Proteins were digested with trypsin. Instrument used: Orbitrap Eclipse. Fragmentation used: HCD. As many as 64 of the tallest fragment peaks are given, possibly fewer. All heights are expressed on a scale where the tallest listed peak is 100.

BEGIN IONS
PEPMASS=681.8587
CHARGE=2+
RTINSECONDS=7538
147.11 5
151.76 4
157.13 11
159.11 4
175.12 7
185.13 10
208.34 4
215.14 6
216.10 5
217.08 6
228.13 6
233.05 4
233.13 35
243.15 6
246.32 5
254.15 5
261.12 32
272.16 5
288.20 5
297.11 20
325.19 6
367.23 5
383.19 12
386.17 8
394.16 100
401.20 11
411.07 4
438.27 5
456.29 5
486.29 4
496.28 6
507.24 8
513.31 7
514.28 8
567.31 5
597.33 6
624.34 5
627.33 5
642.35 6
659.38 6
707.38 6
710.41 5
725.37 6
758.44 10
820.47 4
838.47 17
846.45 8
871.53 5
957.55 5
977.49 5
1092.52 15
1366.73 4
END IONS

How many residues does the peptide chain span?
13 residues long.

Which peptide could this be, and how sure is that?
ALSEIAGLTLPYD (confidence 99%)

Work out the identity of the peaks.
394.16 -> y3 | 233.13 -> internal-PY-CO | 261.12 -> internal-PY | 297.11 -> y2 | 838.47 -> b9-H2O | 383.19 -> b4-H2O | 401.20 -> b4 | 157.13 -> a2 | 185.13 -> b2 | 507.24 -> y4 | 514.28 -> b5 | 642.35 -> b7 | 217.08 -> internal-SE | 496.28 -> b5-H2O | 215.14 -> internal-LT | 624.34 -> b7-H2O | 567.31 -> b6-H2O | 272.16 -> b3 | 254.15 -> b3-H2O | 486.29 -> a5

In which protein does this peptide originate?
NADH-ubiquinone oxidoreductase 75 kDa subunit, mitochondrial (Ndufs1, G3HDL7), residues 625 to 637.

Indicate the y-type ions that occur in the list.
y2, y3 and y4.

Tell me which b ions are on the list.
b2, b3, b4, b5 and b7.

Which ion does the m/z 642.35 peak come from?
You are looking at b7 at m/z 642.35, which corresponds to the first 7 residues (ALSEIAG), charge 1+.